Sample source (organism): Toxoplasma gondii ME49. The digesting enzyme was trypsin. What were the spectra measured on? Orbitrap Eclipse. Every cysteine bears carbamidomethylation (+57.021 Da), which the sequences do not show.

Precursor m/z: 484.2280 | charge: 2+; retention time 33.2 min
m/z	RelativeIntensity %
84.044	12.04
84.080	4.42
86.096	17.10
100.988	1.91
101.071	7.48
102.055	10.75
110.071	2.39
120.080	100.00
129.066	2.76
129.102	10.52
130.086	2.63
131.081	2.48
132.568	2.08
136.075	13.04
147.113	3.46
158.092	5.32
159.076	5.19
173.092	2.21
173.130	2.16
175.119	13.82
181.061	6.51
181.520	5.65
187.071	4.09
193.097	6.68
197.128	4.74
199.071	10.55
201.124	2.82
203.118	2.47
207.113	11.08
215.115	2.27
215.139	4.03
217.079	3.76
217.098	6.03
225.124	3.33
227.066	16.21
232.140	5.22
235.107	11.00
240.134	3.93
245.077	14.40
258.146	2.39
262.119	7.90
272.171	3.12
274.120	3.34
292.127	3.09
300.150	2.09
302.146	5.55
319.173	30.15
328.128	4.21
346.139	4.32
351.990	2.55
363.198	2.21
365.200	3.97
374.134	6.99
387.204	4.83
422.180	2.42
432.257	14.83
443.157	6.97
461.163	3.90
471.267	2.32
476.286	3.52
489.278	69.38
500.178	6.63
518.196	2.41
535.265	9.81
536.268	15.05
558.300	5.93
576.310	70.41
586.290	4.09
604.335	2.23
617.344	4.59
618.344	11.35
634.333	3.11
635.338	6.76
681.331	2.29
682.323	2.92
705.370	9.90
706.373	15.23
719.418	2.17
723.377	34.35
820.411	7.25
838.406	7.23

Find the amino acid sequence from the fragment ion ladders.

Precursor: m/z 484.2280; charge: 2+; neutral mass: 966.441 Da.

y-ion ladder, read starting at the C-terminus, from H2O plus a proton (19.018):
y1 175.119: +156.101 = R
y2 232.140: +57.021 = G
y3 319.173: +87.033 = S
y4 432.257: +113.084 = L/I
y5 489.278: +57.021 = G
y6 576.310: +87.032 = S
y7 723.377: +147.067 = F
y8 838.406: +115.029 = D
Beyond the last y ion, up to the whole peptide (MH+): 129.04 = E

The peptide in the match is EDFSGLSGR, at 966.441 Da by calculation. Caveat: nothing in these steps tells L from I.

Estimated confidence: 99%
Explained peaks:
120.08  immonium F
576.31  y6
489.28  y5
723.38  y7
319.17  y3
86.10  immonium L/I
227.07  b2-18
432.26  y4
245.08  b2
175.12  y1
84.04  immonium E-18
207.11  int FS-28
235.11  int FS
102.06  a1
705.37  y7-18
838.41  y8
374.13  b3-18
217.10  int FS-18
558.30  y6-18
302.15  y3-17
158.09  y1-17
232.14  y2
240.13  int SGL-18
461.16  b4-18
217.08  a2
274.12  int FSG-18
292.13  int FSG
201.12  int LS
258.15  int SGL
471.27  y5-18
215.12  y2-17
173.13  int LS-28